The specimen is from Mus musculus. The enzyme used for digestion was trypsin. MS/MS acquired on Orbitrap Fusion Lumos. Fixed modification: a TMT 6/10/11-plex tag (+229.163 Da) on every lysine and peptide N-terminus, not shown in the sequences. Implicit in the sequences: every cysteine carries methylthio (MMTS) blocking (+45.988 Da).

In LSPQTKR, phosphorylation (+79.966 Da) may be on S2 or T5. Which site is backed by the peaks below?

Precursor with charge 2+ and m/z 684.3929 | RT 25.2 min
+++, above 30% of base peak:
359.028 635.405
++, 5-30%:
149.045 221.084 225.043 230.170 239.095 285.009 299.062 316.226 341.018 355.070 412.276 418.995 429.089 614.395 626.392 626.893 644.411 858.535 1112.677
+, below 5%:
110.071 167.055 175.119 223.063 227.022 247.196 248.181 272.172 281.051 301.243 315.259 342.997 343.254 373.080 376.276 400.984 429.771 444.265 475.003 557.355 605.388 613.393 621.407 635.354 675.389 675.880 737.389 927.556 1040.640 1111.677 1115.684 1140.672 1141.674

The residue carrying it is S2: LS(ph)PQTKR. S2, not T5, is consistent with y(5)++ at 429.771 and y(5)+ at 858.535.

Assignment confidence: fairly high, 85%
Identified fragments: 175.119 is y(1)+ +R, 858.535 is y(5)+, 429.771 is y(5)++, 343.254 is b(1)+ +L, 927.556 is y(6)-H3PO4+, 412.276 is b(2)-H3PO4+, 315.259 is a(1)+, 635.405 is p-H3PO4++, 675.389 is p-H2O++, 675.880 is p-NH3++, 230.170 is cleaved tag